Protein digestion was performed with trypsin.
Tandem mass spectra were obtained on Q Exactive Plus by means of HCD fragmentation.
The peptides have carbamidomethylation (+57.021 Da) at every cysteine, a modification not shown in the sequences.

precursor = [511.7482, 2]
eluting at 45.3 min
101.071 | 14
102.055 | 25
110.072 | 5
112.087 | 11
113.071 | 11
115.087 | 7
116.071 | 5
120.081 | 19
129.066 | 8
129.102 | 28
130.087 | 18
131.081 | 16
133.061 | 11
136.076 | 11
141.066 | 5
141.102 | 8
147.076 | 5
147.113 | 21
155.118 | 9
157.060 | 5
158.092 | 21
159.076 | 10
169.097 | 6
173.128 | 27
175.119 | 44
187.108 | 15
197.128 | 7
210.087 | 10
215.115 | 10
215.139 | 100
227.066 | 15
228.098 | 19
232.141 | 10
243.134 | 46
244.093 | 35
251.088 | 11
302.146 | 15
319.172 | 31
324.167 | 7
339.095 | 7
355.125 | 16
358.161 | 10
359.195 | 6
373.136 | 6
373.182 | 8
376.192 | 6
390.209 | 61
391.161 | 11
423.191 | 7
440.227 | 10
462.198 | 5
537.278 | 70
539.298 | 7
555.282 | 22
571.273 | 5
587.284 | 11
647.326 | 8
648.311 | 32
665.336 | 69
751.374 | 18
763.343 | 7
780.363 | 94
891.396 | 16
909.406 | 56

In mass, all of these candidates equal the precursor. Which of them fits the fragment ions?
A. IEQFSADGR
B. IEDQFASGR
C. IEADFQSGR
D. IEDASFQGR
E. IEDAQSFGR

Best fit: B
b and y ions that find a matching peak: 5 for A, 10 for B, 6 for C, 7 for D and 7 for E.

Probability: 0.99
Identified fragments: 175.119 -> y1, 232.141 -> y2, 319.172 -> y3, 390.209 -> y4, 537.278 -> y5, 665.336 -> y6, 780.363 -> y7, 909.406 -> y8, 243.134 -> b2, 358.161 -> b3, 158.092 -> y1-NH3, 215.115 -> y2-NH3, 302.146 -> y3-NH3, 373.182 -> y4-NH3, 647.326 -> y6-H2O, 648.311 -> y6-NH3, 324.167 -> y6-H2O++, 763.343 -> y7-NH3, 891.396 -> y8-H2O, 215.139 -> a2, 131.081 -> internal-AS-CO, 141.066 -> internal-AS-H2O, 159.076 -> internal-AS, 244.093 -> internal-DQ, 355.125 -> internal-EDQ-H2O, 373.136 -> internal-EDQ, 391.161 -> internal-DQF, 462.198 -> internal-DQFA, 101.071 -> immonium Q, 102.055 -> immonium E, 112.087 -> immonium R-NH3, 120.081 -> immonium F